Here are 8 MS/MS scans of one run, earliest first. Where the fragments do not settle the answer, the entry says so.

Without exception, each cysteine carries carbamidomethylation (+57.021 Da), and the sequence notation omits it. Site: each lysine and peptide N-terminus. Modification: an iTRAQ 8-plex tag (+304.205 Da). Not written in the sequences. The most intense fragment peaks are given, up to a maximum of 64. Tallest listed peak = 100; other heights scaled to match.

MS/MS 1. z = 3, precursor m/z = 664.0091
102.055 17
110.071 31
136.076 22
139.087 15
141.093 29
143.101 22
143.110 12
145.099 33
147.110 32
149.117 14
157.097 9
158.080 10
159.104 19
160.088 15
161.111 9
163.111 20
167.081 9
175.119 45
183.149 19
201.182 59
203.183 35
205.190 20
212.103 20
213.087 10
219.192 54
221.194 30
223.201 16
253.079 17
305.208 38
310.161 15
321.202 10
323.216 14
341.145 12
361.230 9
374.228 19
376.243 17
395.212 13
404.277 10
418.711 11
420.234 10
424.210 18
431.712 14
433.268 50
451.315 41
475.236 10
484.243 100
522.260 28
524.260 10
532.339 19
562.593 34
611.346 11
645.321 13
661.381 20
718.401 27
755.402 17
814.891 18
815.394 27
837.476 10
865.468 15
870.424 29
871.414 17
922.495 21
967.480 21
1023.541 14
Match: QVEGFGTPN[Deamidated]GSCK
ID confidence: high
Precursor error: -1.6 ppm
Assigned peaks:
102.055  immonium E
433.268  b1
451.315  y1
475.236  y6-H2O²⁺
484.243  y6²⁺
532.339  b2
611.346  y2
661.381  b3
718.401  b4
755.402  y4
837.476  a5
865.468  b5
870.424  y5
922.495  b6
967.480  y6
1023.541  b7

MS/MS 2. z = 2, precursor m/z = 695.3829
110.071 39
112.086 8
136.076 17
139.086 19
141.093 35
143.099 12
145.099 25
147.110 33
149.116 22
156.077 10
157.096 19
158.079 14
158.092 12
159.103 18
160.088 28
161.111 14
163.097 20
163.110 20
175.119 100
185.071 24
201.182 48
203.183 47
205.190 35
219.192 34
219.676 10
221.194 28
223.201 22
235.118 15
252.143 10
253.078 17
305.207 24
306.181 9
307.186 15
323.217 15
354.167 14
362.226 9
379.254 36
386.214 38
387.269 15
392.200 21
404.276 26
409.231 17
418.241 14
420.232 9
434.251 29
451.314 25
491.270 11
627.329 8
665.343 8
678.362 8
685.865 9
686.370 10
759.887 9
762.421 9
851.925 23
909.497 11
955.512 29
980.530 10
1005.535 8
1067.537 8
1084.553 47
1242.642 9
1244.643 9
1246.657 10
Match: EGASLFAPHR picked at isotope +1
ID confidence: very high
Taxon: Penaeus vannamei
Assigned peaks:
110.071  immonium H
112.086  immonium R-NH3
158.092  y1-NH3
175.119  y1
392.200  y3-NH3
409.231  y3
434.251  b1
491.270  b2
627.329  y5
685.865  precursor-H2O²⁺
686.370  precursor-NH3²⁺
762.421  b5
909.497  b6
955.512  y9
980.530  b7

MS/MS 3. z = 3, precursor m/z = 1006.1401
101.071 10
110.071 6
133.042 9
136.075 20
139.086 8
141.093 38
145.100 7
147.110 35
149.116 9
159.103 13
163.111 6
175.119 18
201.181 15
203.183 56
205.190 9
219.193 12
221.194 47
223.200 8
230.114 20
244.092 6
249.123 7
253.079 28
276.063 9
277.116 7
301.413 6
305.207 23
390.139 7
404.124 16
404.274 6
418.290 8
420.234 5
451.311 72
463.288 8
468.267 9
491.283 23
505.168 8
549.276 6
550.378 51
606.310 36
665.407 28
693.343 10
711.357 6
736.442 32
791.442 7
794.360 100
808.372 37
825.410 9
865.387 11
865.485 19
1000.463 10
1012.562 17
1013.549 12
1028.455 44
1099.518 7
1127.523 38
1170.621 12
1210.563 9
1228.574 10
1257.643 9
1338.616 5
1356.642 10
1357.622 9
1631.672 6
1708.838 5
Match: WDSN[Deamidated]GYVTQCDQSGTFEADVK
ID confidence: very high
Precursor error: -1.1 ppm
Taxon: Penaeus vannamei
Assigned peaks:
101.071  immonium Q
133.042  immonium C(cam)
136.075  immonium Y
244.092  internal DQ
276.063  internal CD
277.116  internal FE
305.207  intact tag
390.139  internal TQC
451.311  y1
463.288  a1
491.283  b1
505.168  internal TQCD
550.378  y2
606.310  b2
665.407  y3
693.343  b3
736.442  y4
808.372  b4
865.387  b5
865.485  y5
1000.463  precursor-NH3³⁺
1012.562  y6
1028.455  b6
1099.518  a7
1127.523  b7
1170.621  y8
1210.563  b8-H2O
1228.574  b8
1257.643  y9
1338.616  b9-H2O
1356.642  b9
1631.672  b11

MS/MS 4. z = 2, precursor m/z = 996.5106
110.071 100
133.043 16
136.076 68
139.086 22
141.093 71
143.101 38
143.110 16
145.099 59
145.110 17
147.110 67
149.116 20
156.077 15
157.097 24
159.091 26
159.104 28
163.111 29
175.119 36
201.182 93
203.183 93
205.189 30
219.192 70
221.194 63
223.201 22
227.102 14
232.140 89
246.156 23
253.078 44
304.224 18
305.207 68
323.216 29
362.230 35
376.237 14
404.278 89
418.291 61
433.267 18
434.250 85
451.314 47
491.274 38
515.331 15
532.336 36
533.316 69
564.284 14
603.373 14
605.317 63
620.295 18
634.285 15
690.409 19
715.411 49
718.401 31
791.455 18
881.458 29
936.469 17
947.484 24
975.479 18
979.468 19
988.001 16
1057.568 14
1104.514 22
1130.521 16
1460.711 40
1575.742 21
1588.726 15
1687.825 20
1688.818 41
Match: VQAGIDEGANCILDGR
ID confidence: high
Precursor error: +0.9 ppm
Taxon: Penaeus vannamei
Specificity: one end was not made by the enzyme
Assigned peaks:
133.043  immonium C(cam)
175.119  y1
232.140  y2
404.278  b1
532.336  b2
603.373  b3
975.479  y9
988.001  precursor-NH3²⁺
1104.514  y10
1588.726  y15

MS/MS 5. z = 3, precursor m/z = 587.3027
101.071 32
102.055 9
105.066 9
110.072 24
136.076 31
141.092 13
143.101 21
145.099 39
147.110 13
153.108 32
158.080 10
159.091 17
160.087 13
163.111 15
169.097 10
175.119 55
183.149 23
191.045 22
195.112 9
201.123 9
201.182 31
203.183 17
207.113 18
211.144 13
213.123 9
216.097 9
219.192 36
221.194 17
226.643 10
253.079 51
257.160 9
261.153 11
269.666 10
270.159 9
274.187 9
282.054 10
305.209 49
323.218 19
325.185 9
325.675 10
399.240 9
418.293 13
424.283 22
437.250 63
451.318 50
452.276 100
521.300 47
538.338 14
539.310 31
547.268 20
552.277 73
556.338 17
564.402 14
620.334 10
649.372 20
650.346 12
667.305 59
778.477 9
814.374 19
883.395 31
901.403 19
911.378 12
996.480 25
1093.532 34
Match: FSQPLSFN[Ammonia-loss]DYVR
ID confidence: moderate
Assigned peaks:
101.071  immonium Q
136.076  immonium Y
175.119  y1
257.160  y2-NH3
274.187  y2
424.283  a1
437.250  y3
452.276  b1
521.300  b2-H2O
539.310  b2
547.268  y9²⁺
552.277  y4
650.346  b3-NH3
883.395  y7
996.480  y8
1093.532  y9

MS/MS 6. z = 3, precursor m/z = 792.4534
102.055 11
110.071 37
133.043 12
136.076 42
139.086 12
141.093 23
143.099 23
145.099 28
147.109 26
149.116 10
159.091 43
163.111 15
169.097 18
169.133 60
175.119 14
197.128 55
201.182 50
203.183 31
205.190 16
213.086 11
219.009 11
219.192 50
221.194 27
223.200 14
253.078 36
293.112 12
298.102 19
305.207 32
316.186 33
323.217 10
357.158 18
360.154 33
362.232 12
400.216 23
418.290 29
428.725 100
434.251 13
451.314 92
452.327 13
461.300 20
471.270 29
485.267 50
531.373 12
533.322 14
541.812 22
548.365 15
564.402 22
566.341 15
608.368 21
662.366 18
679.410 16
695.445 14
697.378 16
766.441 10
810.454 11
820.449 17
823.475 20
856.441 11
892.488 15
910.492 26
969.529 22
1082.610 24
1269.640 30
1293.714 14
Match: VEEHGLIPVCLEMIK
ID confidence: very high
Precursor error: +7.1 ppm
Specificity: one end was not made by the enzyme
Assigned peaks:
102.055  immonium E
110.071  immonium H
133.043  immonium C(cam)
357.158  internal PVC
400.216  b4²⁺
428.725  b5²⁺
451.314  y1
485.267  b6²⁺
533.322  b2
541.812  b7²⁺
564.402  y2
662.366  b3
695.445  y3
856.441  b5
969.529  b6
1082.610  b7
1293.714  y8

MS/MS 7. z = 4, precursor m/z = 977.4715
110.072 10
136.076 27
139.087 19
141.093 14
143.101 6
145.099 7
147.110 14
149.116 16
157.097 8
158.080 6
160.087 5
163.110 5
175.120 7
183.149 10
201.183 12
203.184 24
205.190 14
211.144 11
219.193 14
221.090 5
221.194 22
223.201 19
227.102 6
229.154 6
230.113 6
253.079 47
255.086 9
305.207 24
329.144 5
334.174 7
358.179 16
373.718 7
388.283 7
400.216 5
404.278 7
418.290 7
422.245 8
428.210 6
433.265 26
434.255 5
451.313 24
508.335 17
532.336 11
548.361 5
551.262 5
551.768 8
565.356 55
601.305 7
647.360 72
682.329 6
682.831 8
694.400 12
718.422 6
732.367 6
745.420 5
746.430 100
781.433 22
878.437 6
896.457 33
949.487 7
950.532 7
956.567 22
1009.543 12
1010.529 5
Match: QVN[Deamidated]VPVMTN[Deamidated]ADCDSVYGIVGDGVVCIDGTGGK
ID confidence: low
Other candidates: QVN[Deamidated]VPVMTNADCDSVYGIVGDGVVCIDGTGGK picked at isotope +1 (very low)
The extra dalton could be deamidation or an isotope peak.
Assigned peaks for the first candidate:
136.076  immonium Y
329.144  internal VGDG
334.174  internal YGI
433.265  b1
451.313  y1
508.335  y2
532.336  b2
565.356  y3
647.360  b3
732.367  y12-H2O²⁺
746.430  b4

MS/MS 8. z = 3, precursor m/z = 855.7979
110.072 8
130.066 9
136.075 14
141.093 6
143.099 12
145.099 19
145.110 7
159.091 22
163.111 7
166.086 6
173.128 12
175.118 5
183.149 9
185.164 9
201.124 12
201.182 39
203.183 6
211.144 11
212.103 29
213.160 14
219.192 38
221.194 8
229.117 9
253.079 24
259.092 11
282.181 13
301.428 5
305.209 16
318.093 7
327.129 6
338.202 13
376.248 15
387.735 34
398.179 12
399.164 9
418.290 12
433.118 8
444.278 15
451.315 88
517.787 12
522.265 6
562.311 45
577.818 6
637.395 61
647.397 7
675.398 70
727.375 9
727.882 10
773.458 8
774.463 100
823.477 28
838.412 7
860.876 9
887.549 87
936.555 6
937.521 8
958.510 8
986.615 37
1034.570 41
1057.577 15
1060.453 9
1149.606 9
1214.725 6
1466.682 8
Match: AGEIVLVLDN[Deamidated]SDPNWWK
ID confidence: high
Other candidates: AGEIVLVLDNSDPNWWK picked at isotope +1 (very low)
The extra dalton could be deamidation or an isotope peak.
Precursor error: -0.7 ppm
Taxon: Penaeus vannamei
Assigned peaks for the first candidate:
159.091  immonium W
185.164  internal IV-CO
201.124  internal LD-CO
212.103  internal PN
213.160  internal IV
229.117  internal LD
305.209  intact tag
318.093  internal DN[Deamidated]S
327.129  internal DPN
376.248  b1
398.179  internal PNW
433.118  internal DN[Deamidated]SD
451.315  y1
517.787  y5²⁺
562.311  b3
637.395  y2
647.397  a4
675.398  b4
774.463  b5
823.477  y3
887.549  b6
937.521  y4
986.615  b7
1034.570  y5
1149.606  y6
1214.725  b9
1466.682  y9

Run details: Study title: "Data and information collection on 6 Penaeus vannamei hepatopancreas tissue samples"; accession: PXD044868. This one is from Penaeus vannamei. Sample conditions: material: hepatopancreas; treatment: white spot syndrome virus infection; time: 12 h post infection. enzyme=trypsin. Run on Q Exactive HF.